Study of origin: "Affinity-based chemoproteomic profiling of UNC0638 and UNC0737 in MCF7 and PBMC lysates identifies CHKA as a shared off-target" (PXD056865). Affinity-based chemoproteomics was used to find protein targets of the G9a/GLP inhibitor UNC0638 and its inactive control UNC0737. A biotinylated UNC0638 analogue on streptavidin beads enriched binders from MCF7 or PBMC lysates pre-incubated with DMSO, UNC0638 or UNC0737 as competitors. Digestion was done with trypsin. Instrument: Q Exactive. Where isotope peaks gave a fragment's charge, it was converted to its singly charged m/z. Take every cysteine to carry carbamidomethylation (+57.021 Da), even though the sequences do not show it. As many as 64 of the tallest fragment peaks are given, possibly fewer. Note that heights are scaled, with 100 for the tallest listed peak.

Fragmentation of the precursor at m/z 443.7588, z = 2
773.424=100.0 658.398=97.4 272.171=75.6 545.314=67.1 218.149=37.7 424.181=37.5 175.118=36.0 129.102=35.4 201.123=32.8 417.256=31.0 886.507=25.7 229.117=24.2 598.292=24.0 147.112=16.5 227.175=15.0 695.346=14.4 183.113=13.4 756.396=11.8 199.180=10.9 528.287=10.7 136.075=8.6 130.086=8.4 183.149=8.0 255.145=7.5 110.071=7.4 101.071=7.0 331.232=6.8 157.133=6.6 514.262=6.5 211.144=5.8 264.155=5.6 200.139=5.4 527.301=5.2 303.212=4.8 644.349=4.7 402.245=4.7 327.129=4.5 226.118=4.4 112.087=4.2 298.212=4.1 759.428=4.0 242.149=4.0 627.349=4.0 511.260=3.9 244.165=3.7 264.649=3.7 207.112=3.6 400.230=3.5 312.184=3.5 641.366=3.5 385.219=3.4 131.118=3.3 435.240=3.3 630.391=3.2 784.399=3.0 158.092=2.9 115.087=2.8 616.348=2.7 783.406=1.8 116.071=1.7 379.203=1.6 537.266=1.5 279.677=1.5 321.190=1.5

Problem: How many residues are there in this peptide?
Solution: 7 residues.

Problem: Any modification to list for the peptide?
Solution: Negative.

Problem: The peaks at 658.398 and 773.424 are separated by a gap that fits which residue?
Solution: gap=115.026; residue=aspartate (D); residue mass=115.027

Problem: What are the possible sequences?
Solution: LDIQNKR
Est. probability: 99%

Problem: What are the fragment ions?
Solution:
- 175.12: y1
- 303.21: y2
- 417.26: y3
- 545.31: y4
- 658.40: y5
- 773.42: y6
- 229.12: b2
- 158.09: y1-NH3
- 400.23: y3-NH3
- 527.30: y4-H2O
- 528.29: y4-NH3
- 264.65: y4-NH3++
- 641.37: y5-NH3
- 321.19: y5-NH3++
- 756.40: y6-NH3
- 201.12: a2
- 435.24: parent-NH3++
- 886.51: parent
- 242.15: internal-IQ
- 101.07: immonium Q
- 112.09: immonium R-NH3

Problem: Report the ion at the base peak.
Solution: The identity of the m/z 773.424 peak is y6: the last 6 residues (DIQNKR), charge 1+.